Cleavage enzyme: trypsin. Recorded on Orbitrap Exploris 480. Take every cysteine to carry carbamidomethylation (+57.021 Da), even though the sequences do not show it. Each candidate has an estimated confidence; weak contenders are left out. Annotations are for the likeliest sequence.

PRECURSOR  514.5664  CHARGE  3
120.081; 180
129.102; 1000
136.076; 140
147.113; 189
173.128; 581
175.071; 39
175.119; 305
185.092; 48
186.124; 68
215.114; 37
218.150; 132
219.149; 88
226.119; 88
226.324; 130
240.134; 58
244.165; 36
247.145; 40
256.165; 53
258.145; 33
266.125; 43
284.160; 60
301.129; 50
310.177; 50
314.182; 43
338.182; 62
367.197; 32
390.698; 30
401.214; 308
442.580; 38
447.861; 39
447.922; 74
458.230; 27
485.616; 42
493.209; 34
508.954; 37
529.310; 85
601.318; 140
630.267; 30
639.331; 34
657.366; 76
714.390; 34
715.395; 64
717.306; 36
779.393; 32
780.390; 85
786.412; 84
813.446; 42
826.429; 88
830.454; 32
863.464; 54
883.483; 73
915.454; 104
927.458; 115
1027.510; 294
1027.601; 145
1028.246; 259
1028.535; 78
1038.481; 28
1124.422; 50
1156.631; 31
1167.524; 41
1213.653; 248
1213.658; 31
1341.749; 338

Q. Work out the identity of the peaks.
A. y1-H2O 129.102; y1 147.113; a2 173.128; y2 218.150; b3 338.182; y11^3 447.861; y4 493.209; y5 630.267

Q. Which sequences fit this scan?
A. SLHQVEMSHCDAK
Est. probability: 99%
Could also be: n/a
Probably co-isolated: SLKGKLEEQKPER (3+), giving y1 175.119; y3 401.214; y4 529.310; y5 657.366; y6 786.412; y7 915.454; y8 1028.535; y9 1156.631; y10 1213.653; y11 1341.749